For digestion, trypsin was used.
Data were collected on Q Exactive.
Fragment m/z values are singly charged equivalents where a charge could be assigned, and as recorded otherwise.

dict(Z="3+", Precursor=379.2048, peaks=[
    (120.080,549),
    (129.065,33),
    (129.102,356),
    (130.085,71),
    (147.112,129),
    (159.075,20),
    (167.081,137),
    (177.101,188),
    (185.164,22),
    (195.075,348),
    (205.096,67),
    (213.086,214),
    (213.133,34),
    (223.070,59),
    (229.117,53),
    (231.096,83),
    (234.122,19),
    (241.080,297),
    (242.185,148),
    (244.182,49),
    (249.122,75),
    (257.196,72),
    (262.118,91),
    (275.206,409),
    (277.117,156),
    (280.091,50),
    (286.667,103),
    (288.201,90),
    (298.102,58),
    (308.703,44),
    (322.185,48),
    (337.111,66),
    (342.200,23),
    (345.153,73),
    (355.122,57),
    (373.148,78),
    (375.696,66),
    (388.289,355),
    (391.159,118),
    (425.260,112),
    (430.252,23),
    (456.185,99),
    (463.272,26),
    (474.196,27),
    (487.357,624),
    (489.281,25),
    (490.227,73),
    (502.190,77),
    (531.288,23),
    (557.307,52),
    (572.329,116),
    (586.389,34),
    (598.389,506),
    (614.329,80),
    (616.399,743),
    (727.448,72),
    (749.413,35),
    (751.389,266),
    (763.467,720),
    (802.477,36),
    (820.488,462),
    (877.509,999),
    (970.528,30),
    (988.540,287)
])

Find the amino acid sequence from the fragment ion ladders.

Precursor at m/z 379.2048 and 3+, hence neutral mass 1134.593 Da.

y ladder, read from the C-terminal end, beginning with water plus a proton (19.018):
y1 147.112: +128.094 = K
y2 275.206: +128.094 = K
y3 388.289: +113.083 = L/I
y4 487.357: +99.068 = V
y5 616.399: +129.042 = E
y6 763.467: +147.068 = F
y7 820.488: +57.021 = G
y8 877.509: +57.021 = G
Interval from the last y ion to the full peptide (MH+): 258.09 = tentatively E + E

From these steps alone: [258.09]GGFEVLKK. Mass does not tell L from I, so L stands for either.

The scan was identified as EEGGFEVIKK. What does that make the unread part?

EE accounts for the 258.09 gap (calc. 258.085).
Peptide mass: 1134.592 Da (calculated).

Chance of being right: 0.99
Ion assignments:
y1: 147.112
y2: 275.206
y3: 388.289
y4: 487.357
y4++: 244.182
y5: 616.399
y5++: 308.703
y6: 763.467
y7: 820.488
y8: 877.509
y1-H2O: 129.102
y1-NH3: 130.085
y2-H2O: 257.196
y5-H2O: 598.389
y7-H2O: 802.477
y8-H2O++: 430.252
y9-H2O: 988.540
b2-H2O: 241.080
b3-H2O: 298.102
b4-H2O: 355.122
b5-H2O: 502.190
a2: 231.096
internal GF-CO: 177.101
internal GF: 205.096
internal EV: 229.117
internal IK: 242.185
internal FE-CO: 249.122
internal GGF: 262.118
internal FE: 277.117
internal EVI: 342.200
internal EGGF: 391.159
imm F: 120.080